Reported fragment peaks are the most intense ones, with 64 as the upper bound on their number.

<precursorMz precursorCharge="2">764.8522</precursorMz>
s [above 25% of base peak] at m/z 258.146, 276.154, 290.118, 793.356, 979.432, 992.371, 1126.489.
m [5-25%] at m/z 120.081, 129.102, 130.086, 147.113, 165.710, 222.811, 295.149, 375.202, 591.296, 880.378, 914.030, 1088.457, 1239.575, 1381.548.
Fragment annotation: 147.113 = y1 | 276.154 = y2 | 591.296 = y5 | 793.356 = y7 | 979.432 = y8 | 1126.489 = y9 | 1239.575 = y10 | 290.118 = b3 | 129.102 = y1-H2O | 130.086 = y1-NH3 | 258.146 = y2-H2O | 120.081 = imm(F)
First choice: TGMIFWSDVTDEK (confidence 99%)
Modifications: none
Formula: C68H101N15O23S
Monoisotopic mass: 1527.6915 Da
Precursor mass error: -1.1 ppm
Neutral mass: 1527.690 Da

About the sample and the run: Species in the dataset: Spodoptera frugiperda and Trichoplusia ni. Sample conditions: strain: High Five; material: cells; extract: tryptic peptides, high pH reversed-phase prefractionated; method: MaxQuant Andromeda peak list, HCD FTMS. Digestion enzyme: trypsin. Fragments with a clear isotope pattern were recalculated as singly charged ions.